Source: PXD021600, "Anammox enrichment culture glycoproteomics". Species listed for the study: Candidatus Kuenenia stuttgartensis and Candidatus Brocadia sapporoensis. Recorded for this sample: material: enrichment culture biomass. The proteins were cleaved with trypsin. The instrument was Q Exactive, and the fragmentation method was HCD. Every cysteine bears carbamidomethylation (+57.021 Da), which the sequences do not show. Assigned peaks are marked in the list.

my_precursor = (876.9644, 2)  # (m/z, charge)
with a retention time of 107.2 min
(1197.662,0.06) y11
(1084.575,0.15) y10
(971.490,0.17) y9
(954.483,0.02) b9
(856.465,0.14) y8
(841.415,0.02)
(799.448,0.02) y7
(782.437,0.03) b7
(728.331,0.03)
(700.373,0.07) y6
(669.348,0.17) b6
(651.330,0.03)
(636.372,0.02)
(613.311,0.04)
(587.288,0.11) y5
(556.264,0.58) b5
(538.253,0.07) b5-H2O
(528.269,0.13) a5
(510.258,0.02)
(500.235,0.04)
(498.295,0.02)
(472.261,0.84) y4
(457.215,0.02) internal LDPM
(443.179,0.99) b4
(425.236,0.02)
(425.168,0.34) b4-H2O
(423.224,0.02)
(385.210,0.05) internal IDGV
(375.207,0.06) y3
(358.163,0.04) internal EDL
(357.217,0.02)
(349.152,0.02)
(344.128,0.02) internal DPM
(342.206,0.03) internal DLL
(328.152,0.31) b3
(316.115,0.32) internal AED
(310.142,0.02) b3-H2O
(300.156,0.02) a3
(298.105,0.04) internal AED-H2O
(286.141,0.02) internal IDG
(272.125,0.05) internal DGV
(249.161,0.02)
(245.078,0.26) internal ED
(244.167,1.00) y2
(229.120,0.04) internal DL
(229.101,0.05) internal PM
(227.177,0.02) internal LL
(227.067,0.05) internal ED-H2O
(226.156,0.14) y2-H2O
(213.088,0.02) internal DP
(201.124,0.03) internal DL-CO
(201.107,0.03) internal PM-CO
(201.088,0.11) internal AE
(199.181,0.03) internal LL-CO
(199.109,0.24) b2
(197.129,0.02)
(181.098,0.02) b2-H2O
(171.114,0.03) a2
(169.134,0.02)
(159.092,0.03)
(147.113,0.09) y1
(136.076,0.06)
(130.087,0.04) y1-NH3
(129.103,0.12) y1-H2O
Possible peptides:
- [+27.9949]-VAEDLLIDGVLDPMPK (confidence 85%)
Modified residues: formylation on the N-terminus | Elemental formula: C78H129N17O26S | Mass error: +7.2 ppm | Explained intensity: 94% | Precursor neutral mass: 1751.914 Da